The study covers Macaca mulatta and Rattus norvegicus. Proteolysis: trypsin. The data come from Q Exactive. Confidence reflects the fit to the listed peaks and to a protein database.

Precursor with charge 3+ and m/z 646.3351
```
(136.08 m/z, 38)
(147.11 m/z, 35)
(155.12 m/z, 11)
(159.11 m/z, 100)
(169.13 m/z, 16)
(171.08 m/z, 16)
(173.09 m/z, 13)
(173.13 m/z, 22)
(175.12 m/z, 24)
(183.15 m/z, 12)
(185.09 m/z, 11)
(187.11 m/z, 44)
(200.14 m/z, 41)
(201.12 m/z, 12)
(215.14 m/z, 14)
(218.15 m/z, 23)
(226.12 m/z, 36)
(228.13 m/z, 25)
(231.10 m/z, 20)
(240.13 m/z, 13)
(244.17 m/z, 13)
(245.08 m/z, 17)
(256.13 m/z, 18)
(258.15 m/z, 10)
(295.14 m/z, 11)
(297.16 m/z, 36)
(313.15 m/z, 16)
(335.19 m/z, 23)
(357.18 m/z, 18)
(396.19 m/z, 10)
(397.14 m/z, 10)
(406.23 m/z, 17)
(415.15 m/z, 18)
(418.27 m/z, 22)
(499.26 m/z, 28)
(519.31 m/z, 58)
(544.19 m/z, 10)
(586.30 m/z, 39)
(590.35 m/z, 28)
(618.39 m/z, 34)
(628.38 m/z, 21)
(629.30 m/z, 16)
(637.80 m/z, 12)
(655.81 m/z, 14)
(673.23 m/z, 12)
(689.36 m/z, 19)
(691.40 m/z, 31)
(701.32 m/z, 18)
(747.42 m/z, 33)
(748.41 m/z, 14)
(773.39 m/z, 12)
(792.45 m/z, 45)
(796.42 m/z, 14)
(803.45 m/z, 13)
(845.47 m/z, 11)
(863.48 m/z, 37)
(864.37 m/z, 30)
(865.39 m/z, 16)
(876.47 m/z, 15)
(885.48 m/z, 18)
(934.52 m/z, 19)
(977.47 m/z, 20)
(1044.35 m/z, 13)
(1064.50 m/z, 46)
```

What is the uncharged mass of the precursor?
With 1.00728 as the proton mass, (m/z − 1.00728) × 3 = 1935.983 Da.

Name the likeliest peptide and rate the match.
SVSTPQSTGSAAATTALASTK
Probability: 0.99

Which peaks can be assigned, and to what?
{"y1": 147.11, "y3": 335.19, "y4": 406.23, "y5": 519.31, "y6": 590.35, "y7": 691.40, "y8": 792.45, "y9": 863.48, "y10": 934.52, "b2": 187.11, "y9-H2O": 845.47, "y17-NH3^2+": 773.39, "b3-H2O": 256.13, "b4-H2O": 357.18, "a2": 159.11, "internal PQS-H2O": 295.14, "internal PQS": 313.15}

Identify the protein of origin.
Synergin gamma (SYNRG, A0A1D5RGZ9, Macaca mulatta), residues 729 to 749 (other genes whose proteins hold it: 1).

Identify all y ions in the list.
y1, y3, y4, y5, y6, y7, y8, y9 and y10.

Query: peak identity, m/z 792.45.
That peak, m/z 792.45, is y8: the last 8 residues (TTALASTK), charge 1+.